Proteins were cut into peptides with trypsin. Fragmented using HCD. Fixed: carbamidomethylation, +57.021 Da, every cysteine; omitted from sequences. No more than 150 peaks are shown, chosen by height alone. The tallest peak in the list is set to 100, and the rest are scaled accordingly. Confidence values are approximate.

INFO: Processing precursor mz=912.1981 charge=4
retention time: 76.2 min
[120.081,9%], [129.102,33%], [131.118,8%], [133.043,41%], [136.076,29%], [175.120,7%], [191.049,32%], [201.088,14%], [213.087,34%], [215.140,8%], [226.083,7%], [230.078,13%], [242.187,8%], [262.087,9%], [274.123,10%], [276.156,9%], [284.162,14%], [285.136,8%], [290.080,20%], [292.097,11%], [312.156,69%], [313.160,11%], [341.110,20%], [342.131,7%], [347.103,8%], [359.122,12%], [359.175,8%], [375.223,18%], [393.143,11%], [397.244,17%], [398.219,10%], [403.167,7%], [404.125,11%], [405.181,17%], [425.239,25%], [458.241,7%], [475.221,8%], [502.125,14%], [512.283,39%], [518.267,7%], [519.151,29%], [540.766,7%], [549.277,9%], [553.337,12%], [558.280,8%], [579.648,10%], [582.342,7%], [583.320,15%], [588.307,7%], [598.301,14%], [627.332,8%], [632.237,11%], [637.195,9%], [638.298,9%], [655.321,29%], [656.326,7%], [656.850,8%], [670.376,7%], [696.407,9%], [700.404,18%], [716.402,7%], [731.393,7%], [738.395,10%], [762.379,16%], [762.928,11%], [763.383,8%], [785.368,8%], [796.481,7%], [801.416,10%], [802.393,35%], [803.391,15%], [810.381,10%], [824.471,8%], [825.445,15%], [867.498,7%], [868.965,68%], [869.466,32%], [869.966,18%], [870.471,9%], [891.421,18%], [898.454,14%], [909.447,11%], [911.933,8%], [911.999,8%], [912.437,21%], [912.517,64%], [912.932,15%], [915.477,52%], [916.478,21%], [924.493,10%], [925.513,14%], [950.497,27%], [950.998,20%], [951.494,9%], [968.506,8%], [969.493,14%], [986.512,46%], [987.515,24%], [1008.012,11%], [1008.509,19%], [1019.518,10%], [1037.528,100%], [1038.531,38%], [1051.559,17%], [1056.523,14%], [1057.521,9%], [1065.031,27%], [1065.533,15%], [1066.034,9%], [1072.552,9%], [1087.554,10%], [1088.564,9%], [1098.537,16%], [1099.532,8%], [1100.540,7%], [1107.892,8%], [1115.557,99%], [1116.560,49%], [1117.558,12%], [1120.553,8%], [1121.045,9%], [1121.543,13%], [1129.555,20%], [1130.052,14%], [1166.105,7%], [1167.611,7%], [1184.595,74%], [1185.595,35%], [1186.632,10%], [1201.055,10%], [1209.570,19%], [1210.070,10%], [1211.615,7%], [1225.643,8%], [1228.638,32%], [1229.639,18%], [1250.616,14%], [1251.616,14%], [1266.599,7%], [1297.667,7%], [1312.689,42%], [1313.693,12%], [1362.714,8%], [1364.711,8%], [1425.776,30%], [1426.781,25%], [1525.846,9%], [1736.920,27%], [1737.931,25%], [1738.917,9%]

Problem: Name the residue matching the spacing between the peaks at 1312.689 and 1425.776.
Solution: Gap of 113.087 observed, consistent with residue mass 113.084 for leucine or isoleucine (L/I).

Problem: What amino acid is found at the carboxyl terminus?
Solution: The residue is lysine (K).

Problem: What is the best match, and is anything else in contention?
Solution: {"(carb)-M(ox)TLLHFLAELCENDYPDVLKFPDELAHVEK": "99%"}

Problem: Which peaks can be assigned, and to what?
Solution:
imm(F): 120.081
y1-H2O: 129.102
imm(C(cam)): 133.043
imm(Y): 136.076
b1: 191.049
int. AE: 201.088
int. PD: 213.087
int. TL: 215.140
int. ND: 230.078
int. LK: 242.187
int. CE-CO: 262.087
int. LC: 274.123
y2: 276.156
int. HF: 285.136
int. CE: 290.080
b2: 292.097
int. PDV: 312.156
int. PDV isotope: 313.160
int. END-H2O: 341.110
int. PDE: 342.131
int. END: 359.122
y3: 375.223
int. NDY: 393.143
int. LHF: 398.219
int. ELC: 403.167
int. CEN: 404.125
b3: 405.181
int. PDVL: 425.239
b7^2+: 458.241
int. YPDV: 475.221
y4: 512.283
b4: 518.267
int. CEND: 519.151
b9-H2O^2+: 549.277
int. PDVLK: 553.337
b9^2+: 558.280
y15^3+: 579.648
y5: 583.320
a5: 627.332
b5: 655.321
b5 isotope: 656.326
y11^2+: 656.850
y6: 696.407
int. PDVLKF: 700.404
b6-CH4SO: 738.395
y13^2+: 762.928
b6: 802.393
b6 isotope: 803.391
y7: 825.445
y15^2+: 868.965
y15^2+ isotope: 869.466
y15^2+ 2nd isotope: 869.966
y15^2+ 3rd isotope: 870.471
b7: 915.477
b7 isotope: 916.478
y16^2+: 950.497
y16^2+ isotope: 950.998
y16^2+ 2nd isotope: 951.494
b8-H2O: 968.506
b8: 986.512
b8 isotope: 987.515
y17^2+: 1008.012
y17^2+ isotope: 1008.509
y9-H2O: 1019.518
y9: 1037.528
y9 isotope: 1038.531
b9-CH4SO: 1051.559
y18-NH3^2+: 1056.523
y18^2+: 1065.031
y18^2+ isotope: 1065.533
y18^2+ 2nd isotope: 1066.034
a9: 1087.554
a9 isotope: 1088.564
b9: 1115.557
b9 isotope: 1116.560
b9 2nd isotope: 1117.558
y19-H2O^2+: 1120.553
y19-H2O^2+ isotope: 1121.045
y19-H2O^2+ 2nd isotope: 1121.543
y19^2+: 1129.555
y19^2+ isotope: 1130.052
y10: 1184.595
y10 isotope: 1185.595
y20-NH3^2+: 1201.055
y20^2+: 1209.570
y20^2+ isotope: 1210.070
b10: 1228.638
b10 isotope: 1229.639
y11: 1312.689
y11 isotope: 1313.693
y12: 1425.776
y12 isotope: 1426.781
y15: 1736.920
y15 isotope: 1737.931